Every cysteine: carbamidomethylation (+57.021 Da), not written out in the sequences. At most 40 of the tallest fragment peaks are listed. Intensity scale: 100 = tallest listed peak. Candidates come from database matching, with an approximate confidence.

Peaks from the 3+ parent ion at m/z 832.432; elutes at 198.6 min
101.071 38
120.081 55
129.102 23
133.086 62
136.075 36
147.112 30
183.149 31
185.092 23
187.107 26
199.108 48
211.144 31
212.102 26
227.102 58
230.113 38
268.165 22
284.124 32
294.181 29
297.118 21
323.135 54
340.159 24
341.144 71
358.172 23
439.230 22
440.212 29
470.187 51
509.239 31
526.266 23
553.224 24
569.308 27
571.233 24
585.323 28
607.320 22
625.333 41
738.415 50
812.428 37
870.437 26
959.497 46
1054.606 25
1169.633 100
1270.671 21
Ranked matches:
1. QTQVSVLPEGGETPLFKQFFKN(+0.98) (prob. 0.55)
2. QTQVSVLPEGGETPLFKQ(+0.98)FFKN (prob. 0.35)
Localization is not certain.
Taxon: Homo sapiens | Measured neutral mass: 2494.274 Da
Assignments (top candidate): a1 101.071 | Imm-F 120.081 | internal-LP-CO 183.149 | internal-VS 187.107 | internal-TP 199.108 | internal-LP 211.144 | b2-H2O 212.102 | internal-PE 227.102 | b2 230.113 | internal-PEG 284.124 | b3-H2O 340.159 | b3-NH3 341.144 | b3 358.172 | b4-H2O 439.230 | b4-NH3 440.212 | internal-PEGGE 470.187 | b5-H2O 526.266 | internal-PEGGET 571.233 | y9++ 585.323 | b6-H2O 625.333 | b7-H2O 738.415 | y6 812.428 | y15++ 870.437 | y7 959.497 | y9 1169.633 | y10 1270.671

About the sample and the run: The sample material stems from Homo sapiens. Experimental condition: material: breast tumour tissue (FFPE) spiked with super-SILAC mix. The experiment used HCD for fragmentation.